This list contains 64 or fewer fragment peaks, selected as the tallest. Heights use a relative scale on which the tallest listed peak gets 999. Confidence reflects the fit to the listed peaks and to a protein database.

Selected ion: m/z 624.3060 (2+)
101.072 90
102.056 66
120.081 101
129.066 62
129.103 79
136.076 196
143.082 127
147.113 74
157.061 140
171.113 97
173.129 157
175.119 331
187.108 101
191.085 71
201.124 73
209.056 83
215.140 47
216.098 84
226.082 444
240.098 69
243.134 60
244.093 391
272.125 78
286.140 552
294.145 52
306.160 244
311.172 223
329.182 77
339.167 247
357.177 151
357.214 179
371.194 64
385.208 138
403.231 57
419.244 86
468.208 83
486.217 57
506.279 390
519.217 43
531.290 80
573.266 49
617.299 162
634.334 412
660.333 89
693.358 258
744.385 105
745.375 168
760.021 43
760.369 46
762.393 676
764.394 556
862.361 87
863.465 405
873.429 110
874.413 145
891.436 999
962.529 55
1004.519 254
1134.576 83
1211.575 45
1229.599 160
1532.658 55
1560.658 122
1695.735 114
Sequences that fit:
1) [+27.9949]-QSLEQQSLMR (90%)
Modified residues: formylation on the N-terminus; Bond coverage: 9 of 9; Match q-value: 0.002; From protein: Sodium stibogluconate resistance protein (Tb07.27E10.660, Q57ZF5); Neutral mass: 1246.597 Da
Labelled peaks:
101.072 90 imm. Q
102.056 66 imm. E
120.081 101 ?
129.066 62 a1
129.103 79 ?
136.076 196 ?
143.082 127 ?
147.113 74 ?
157.061 140 b1
171.113 97 ?
173.129 157 internal SL-CO
175.119 331 y1
187.108 101 ?
191.085 71 ?
201.124 73 internal SL
209.056 83 ?
215.140 47 internal LE-CO
216.098 84 a2
226.082 444 b2-H2O
240.098 69 ?
243.134 60 internal LE
244.093 391 b2
272.125 78 ?
286.140 552 ?
294.145 52 ?
306.160 244 y2
311.172 223 ?
329.182 77 a3
339.167 247 b3-H2O
357.177 151 b3
357.214 179 ?
371.194 64 internal LEQ
385.208 138 ?
403.231 57 ?
419.244 86 y3
468.208 83 b4-H2O
486.217 57 b4
506.279 390 y4
519.217 43 ?
531.290 80 ?
573.266 49 ?
617.299 162 ?
634.334 412 y5
660.333 89 ?
693.358 258 ?
744.385 105 y6-H2O
745.375 168 ?
760.021 43 ?
760.369 46 ?
762.393 676 y6
764.394 556 ?
862.361 87 ?
863.465 405 ?
873.429 110 y7-H2O
874.413 145 y7-NH3
891.436 999 y7
962.529 55 ?
1004.519 254 y8
1134.576 83 ?
1211.575 45 ?
1229.599 160 ?
1532.658 55 ?
1560.658 122 ?
1695.735 114 ?

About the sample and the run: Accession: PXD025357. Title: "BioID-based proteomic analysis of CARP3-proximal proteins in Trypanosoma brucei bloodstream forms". Species sampled: Trypanosoma brucei. Conditions of this sample: material: cells; time: bloodstream form. Proteins were digested with trypsin. Tandem mass spectra were obtained on Q Exactive. Note that fragments of known charge are reported as if singly charged.